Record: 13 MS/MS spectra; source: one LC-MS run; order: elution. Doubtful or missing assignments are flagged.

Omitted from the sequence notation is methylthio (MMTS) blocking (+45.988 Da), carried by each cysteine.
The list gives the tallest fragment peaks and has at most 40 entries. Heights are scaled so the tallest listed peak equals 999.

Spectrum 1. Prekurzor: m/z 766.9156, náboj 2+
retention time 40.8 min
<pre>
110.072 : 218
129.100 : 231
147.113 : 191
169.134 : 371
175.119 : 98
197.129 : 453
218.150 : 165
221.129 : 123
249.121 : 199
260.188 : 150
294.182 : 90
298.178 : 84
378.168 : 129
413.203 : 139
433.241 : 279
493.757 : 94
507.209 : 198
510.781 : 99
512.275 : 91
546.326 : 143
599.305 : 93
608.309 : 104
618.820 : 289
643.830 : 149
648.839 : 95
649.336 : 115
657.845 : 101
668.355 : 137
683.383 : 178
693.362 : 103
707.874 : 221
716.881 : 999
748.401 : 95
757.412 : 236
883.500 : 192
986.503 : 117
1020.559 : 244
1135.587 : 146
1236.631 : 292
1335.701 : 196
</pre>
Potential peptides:
#1 VPVTDHSLHLSQAK as its M+1 isotope (confidence 0.99)
Calculated monoisotopic mass: 1530.8154 Da
Bond coverage: 11 of 13
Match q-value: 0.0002
From protein: thioredoxin-dependent peroxiredoxin (PRDX4, A0A1D5PLH7)
Labelled peaks:
110.072 imm(H)
147.113 y1+
169.134 a2+
197.129 b2+
218.150 y2+
298.178 int PVT
413.203 int PVTD
433.241 y4+
493.757 b9++
510.781 y9++
512.275 b5+
546.326 y5+
618.820 y11++
648.839 b12-H2O++
649.336 b6+
657.845 b12++
668.355 y12++
683.383 y6+
693.362 b13++
707.874 y13-H2O++
716.881 y13++
757.412 prec-H2O++
883.500 y8+
986.503 b9+
1020.559 y9+
1135.587 y10+
1236.631 y11+
1335.701 y12+

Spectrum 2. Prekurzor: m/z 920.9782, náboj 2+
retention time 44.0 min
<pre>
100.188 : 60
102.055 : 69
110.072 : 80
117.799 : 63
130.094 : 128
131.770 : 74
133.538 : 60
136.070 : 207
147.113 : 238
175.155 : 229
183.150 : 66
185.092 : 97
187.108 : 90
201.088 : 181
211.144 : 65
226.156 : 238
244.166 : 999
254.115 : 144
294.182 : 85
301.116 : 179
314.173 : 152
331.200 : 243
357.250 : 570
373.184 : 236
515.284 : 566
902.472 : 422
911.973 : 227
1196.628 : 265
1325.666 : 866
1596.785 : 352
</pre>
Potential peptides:
#1 SERPQTVVVAEEPSSPK as its M+1 isotope (confidence 0.90)
Calculated monoisotopic mass: 1838.9374 Da
Bond coverage: 6 of 16
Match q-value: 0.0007
From protein: Capping protein regulator and myosin 1 linker 1 (CARMIL1, A0A1D5PTP4)
Labelled peaks:
102.055 imm(E)
147.113 y1+
185.092 int PS
201.088 int AE
226.156 y2-H2O+
244.166 y2+
314.173 y3-NH3+
331.200 y3+
373.184 b3+
515.284 y5+
911.973 prec-NH3++
1196.628 b11+
1325.666 b12+
1596.785 b15+

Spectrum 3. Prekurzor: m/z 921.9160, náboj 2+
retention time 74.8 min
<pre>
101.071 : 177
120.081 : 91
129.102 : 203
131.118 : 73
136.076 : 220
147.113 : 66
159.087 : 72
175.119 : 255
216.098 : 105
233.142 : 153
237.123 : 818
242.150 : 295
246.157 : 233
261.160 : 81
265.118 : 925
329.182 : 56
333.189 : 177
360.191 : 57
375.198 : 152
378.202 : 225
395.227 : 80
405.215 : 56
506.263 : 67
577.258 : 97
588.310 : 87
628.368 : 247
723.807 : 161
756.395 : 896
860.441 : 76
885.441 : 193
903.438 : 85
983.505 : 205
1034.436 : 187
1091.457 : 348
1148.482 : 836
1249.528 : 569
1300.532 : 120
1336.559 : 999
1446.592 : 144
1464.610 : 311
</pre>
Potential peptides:
#1 TYLQSTGGCEPANVEAR as its M+1 isotope (confidence 0.99)
Calculated monoisotopic mass: 1840.8084 Da
Bond coverage: 13 of 16
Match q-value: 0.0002
Labelled peaks:
101.071 imm(Q)
136.076 imm(Y)
175.119 y1+
216.098 int QS
237.123 a2+
242.150 int LQ
246.157 y2+
265.118 b2+
329.182 int LQS
360.191 b3-H2O+
375.198 y3+
378.202 b3+
405.215 int YLQ
506.263 b4+
588.310 y5+
723.807 y14-H2O++
756.395 y7+
885.441 y8+
1034.436 y9+
1091.457 y10+
1148.482 y11+
1249.528 y12+
1336.559 y13+
1464.610 y14+

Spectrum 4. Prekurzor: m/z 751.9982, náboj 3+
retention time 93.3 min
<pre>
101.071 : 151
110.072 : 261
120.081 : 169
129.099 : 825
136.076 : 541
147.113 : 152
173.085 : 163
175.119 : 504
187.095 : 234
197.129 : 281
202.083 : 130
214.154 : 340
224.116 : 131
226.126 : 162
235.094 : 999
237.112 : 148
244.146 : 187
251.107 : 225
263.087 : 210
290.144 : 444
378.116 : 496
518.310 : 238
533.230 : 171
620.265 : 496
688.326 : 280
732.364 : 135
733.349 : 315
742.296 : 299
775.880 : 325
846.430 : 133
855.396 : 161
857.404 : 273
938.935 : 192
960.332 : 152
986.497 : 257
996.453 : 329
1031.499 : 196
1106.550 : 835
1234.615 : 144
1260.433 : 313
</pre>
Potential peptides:
#1 CIDYYSGGDKPYLISGADDR (confidence 0.99)
Calculated monoisotopic mass: 2252.9718 Da
Bond coverage: 12 of 19
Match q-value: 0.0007
From protein: Coatomer subunit beta' (COPB2, A0A8V1A960)
Peptide ends: one end was not made by the enzyme
Labelled peaks:
136.076 imm(Y)
175.119 y1+
202.083 int SGG
235.094 a2+
263.087 b2+
290.144 y2+
378.116 b3+
533.230 y5+
620.265 y6+
732.364 y14++
733.349 y7+
775.880 y15++
846.430 y8+
857.404 y16++
938.935 y17++
996.453 y18++
1106.550 y10+

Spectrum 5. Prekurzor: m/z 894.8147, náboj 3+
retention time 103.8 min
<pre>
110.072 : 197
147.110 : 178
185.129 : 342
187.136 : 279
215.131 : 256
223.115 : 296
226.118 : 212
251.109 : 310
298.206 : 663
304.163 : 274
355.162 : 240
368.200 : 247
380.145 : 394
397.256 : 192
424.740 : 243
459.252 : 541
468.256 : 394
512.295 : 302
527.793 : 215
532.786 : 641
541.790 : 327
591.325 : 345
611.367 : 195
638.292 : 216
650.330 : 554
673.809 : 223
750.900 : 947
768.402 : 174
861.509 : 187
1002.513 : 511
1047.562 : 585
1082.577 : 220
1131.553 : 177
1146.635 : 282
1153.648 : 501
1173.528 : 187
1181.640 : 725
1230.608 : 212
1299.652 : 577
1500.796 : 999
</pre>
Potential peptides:
#1 LRDGHVGISFVPQEVGEHLVHISR as its M+1 isotope (confidence 0.90)
Calculated monoisotopic mass: 2680.4198 Da
Bond coverage: 10 of 23
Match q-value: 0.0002
Labelled peaks:
110.072 imm(H)
226.118 int PQ
355.162 int PQE
368.200 b7++
424.740 b8++
459.252 b9-H2O++
468.256 b9++
512.295 y4+
532.786 b10-H2O++
541.790 b10++
591.325 b11++
611.367 y5+
750.900 y13++
768.402 b14++
861.509 y7+
1047.562 y9+
1082.577 b10+
1146.635 y10+
1153.648 a11+
1181.640 b11+
1500.796 y13+

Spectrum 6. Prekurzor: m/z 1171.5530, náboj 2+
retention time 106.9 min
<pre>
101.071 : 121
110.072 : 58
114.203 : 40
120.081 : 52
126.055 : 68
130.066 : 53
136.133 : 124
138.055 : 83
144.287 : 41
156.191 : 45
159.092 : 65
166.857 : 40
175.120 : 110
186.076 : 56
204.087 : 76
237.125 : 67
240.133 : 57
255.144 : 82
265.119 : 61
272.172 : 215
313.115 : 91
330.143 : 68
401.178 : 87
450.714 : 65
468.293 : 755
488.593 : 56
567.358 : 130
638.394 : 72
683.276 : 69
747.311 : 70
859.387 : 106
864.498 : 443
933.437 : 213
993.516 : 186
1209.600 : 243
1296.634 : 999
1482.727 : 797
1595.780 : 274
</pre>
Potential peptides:
#1 SNQAEDTLWSSEEPEAVPVPR as its M+1 isotope (confidence 0.99)
Calculated monoisotopic mass: 2340.0870 Da
Bond coverage: 12 of 20
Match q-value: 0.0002
Labelled peaks:
101.071 imm(Q)
159.092 imm(W)
175.120 y1+
255.144 y2-NH3+
272.172 y2+
313.115 b3-NH3+
330.143 b3+
401.178 b4+
468.293 y4+
567.358 y5+
638.394 y6+
859.387 b8+
864.498 y8+
1209.600 y11+
1296.634 y12+
1482.727 y13+
1595.780 y14+

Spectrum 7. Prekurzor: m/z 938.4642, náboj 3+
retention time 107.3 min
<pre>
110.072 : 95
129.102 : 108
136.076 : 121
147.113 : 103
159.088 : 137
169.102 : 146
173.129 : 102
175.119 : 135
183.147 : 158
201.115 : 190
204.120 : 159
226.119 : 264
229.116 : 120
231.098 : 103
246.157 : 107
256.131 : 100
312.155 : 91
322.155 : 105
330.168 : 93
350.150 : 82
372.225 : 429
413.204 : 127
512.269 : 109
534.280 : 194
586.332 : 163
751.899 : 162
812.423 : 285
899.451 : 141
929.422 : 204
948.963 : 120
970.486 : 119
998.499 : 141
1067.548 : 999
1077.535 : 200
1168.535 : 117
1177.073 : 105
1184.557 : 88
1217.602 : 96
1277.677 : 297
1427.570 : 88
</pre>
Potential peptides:
#1 SLETVYSSPM(ox)PTPQPLPASPEPTAAAR as its M+2 isotope (confidence 0.50)
#2 SLETVYSSPMP(ox)TPQPLPASPEPTAAAR as its M+2 isotope (confidence 0.20)
#3 SLETVYSSP(ox)MPTPQPLPASPEPTAAAR as its M+2 isotope (confidence 0.20)
#4 something unlisted (confidence 0.10)
From protein: Leupaxin (LPXN, A0A3Q3AMV2)
Labelled peaks (best match):
136.076 imm(Y)
173.129 a2+
175.119 y1+
226.119 int PQ
231.098 int ET
246.157 y2+
256.131 int PAS
312.155 b3-H2O+
330.168 b3+
413.204 b4-H2O+
512.269 b5-H2O+
534.280 y11++
586.332 y6+
751.899 y15++
812.423 y8+
899.451 y9+
970.486 y10+
1067.548 y11+
1277.677 y13+

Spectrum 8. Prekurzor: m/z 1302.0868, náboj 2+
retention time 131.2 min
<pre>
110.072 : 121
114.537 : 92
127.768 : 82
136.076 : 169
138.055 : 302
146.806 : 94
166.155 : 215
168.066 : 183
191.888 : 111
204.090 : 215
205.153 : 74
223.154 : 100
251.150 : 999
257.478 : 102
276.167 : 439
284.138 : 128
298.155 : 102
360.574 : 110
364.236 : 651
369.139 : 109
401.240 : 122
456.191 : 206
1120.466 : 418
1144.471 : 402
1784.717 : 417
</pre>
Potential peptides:
#1 LHIPWGDPVNQSN(deam)GDTMMAFDTR (confidence 0.60)
#2 something unlisted (confidence 0.40)
Labelled peaks:
110.072 imm(H)
223.154 a2+
251.150 b2+
276.167 y2+
284.138 int PW
364.236 b3+
456.191 int PWGD
1120.466 y20++
1144.471 y10+

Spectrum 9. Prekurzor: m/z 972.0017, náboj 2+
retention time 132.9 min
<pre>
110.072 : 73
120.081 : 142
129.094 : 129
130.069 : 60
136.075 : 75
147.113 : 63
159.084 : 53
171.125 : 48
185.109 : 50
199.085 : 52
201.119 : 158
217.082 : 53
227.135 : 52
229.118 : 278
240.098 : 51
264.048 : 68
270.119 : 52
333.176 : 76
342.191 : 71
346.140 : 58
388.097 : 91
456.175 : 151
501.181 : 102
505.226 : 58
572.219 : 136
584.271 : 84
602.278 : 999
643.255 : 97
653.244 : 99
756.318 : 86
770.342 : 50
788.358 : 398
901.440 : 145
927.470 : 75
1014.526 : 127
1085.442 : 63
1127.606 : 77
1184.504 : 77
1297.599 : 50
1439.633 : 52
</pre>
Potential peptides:
#1 VELSEQQLLLWPGDADK as its M+2 isotope (confidence 0.98)
Calculated monoisotopic mass: 1939.9891 Da
Bond coverage: 9 of 16
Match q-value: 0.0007
From protein: 2',3'-cyclic-nucleotide 3'-phosphodiesterase (CNP, A0A8V0ZSX0)
Labelled peaks:
147.113 y1+
217.082 int SE
229.118 b2+
333.176 y3+
456.175 int PGDAD
505.226 y5+
584.271 y6-H2O+
602.278 y6+
770.342 y7-H2O+
788.358 y7+
901.440 y8+
927.470 b8+
1014.526 y9+
1127.606 y10+

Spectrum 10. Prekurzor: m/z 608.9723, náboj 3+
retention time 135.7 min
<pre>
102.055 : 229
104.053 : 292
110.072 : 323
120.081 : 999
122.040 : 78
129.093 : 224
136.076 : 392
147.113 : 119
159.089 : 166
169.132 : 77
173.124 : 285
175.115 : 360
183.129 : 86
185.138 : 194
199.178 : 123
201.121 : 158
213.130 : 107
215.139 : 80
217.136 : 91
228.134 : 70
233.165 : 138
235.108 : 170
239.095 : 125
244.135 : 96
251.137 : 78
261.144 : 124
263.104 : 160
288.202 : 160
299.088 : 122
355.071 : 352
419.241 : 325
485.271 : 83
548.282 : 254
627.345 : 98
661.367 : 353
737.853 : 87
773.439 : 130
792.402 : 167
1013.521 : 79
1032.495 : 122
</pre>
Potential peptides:
#1 KENIAAFEEMIEPFR as its M+1 isotope (confidence 0.90)
Calculated monoisotopic mass: 1822.8924 Da
Bond coverage: 6 of 14
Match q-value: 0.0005
From protein: Solute carrier family 12 member 2 (SLC12A2, F1NR57)
Labelled peaks:
102.055 imm(E)
104.053 imm(M)
120.081 imm(F)
419.241 y3+
485.271 b4+
548.282 y4+
627.345 b6+
661.367 y5+
792.402 y6+
1032.495 b9+

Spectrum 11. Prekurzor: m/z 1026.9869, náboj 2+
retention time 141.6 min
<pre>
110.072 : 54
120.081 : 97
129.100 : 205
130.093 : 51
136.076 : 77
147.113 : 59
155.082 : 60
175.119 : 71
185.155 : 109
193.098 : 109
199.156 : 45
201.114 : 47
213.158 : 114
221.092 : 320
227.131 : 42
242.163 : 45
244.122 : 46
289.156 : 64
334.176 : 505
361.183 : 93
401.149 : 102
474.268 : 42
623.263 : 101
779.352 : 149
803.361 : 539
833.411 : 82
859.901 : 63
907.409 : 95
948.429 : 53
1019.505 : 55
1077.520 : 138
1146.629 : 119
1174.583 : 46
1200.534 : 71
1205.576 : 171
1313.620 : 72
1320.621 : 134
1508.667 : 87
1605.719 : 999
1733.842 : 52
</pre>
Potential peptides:
#1 GYIIPGMDQGLQGVCIGER as its M+1 isotope (confidence 0.99)
Calculated monoisotopic mass: 2050.9638 Da
Bond coverage: 12 of 18
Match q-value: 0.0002
From protein: peptidylprolyl isomerase (FKBP10, A0A8V0ZPD8)
Labelled peaks:
136.076 imm(Y)
155.082 int PG
175.119 y1+
193.098 a2+
221.092 b2+
334.176 b3+
361.183 y3+
401.149 int PGMD
474.268 y4+
623.263 y5+
779.352 y7+
803.361 y15++
859.901 y16++
907.409 y8+
1077.520 y10+
1205.576 y11+
1313.620 b13-NH3+
1508.667 y14+
1605.719 y15+

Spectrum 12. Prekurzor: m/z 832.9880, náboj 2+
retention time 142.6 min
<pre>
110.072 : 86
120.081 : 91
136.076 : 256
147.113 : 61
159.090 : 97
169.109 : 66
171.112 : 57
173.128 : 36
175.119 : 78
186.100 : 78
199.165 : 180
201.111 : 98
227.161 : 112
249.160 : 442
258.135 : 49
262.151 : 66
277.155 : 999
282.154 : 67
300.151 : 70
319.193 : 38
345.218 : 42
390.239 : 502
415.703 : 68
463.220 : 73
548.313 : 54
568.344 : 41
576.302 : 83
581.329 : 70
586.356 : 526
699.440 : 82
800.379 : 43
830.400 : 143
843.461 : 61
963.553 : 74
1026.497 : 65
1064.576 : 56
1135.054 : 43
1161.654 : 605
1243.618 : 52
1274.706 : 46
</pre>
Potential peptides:
#1 YILIPTTYLPGITAK as its M+1 isotope (confidence 0.99)
Calculated monoisotopic mass: 1662.9596 Da
Bond coverage: 7 of 14
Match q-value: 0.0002
From protein: Calpain 6 (CAPN6, A0A8V0YSC4)
Labelled peaks:
136.076 imm(Y)
147.113 y1+
171.112 int GI
249.160 a2+
277.155 b2+
390.239 b3+
463.220 int PTTY
568.344 y6-H2O+
576.302 int PTTYL
581.329 y11++
586.356 y6+
699.440 y7+
963.553 y9+
1161.654 y11+

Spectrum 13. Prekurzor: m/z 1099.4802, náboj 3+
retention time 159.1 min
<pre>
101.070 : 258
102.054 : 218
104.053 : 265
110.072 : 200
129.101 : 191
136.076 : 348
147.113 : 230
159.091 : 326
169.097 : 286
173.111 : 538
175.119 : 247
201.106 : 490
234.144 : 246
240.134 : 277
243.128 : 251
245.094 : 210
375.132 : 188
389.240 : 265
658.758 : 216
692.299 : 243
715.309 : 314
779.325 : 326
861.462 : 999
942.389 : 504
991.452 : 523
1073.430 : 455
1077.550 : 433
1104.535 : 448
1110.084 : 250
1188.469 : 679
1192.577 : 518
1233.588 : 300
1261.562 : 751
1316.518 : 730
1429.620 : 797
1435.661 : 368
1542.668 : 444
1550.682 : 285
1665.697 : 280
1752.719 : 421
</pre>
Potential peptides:
#1 NRYEESYMDQLLSGMDEELESQEELEK as its M+2 isotope (confidence 0.99)
Calculated monoisotopic mass: 3293.4228 Da
Bond coverage: 14 of 26
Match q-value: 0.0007
From protein: Ankyrin-1 (ANK1, A0A8V0Z5F0)
Labelled peaks:
101.070 imm(Q)
102.054 imm(E)
104.053 imm(M)
129.101 y1-H2O+
136.076 imm(Y)
147.113 y1+
375.132 int MDQ
389.240 y3+
658.758 b10++
692.299 b5+
715.309 b11++
779.325 b6+
942.389 b7+
991.452 y8+
1073.430 b8+
1104.535 y9+
1188.469 b9+
1233.588 y10+
1316.518 b10+
1429.620 b11+
1542.668 b12+
1665.697 y14+
1752.719 y15+

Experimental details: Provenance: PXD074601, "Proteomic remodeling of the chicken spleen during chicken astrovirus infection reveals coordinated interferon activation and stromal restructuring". The sample was sourced from Gallus gallus. Conditions of this sample: strain: specific-pathogen-free White Leghorn; material: spleen; time: 4 days post-infection. Digestion of the proteins employed trypsin. The experiment used Q Exactive as its mass spectrometer.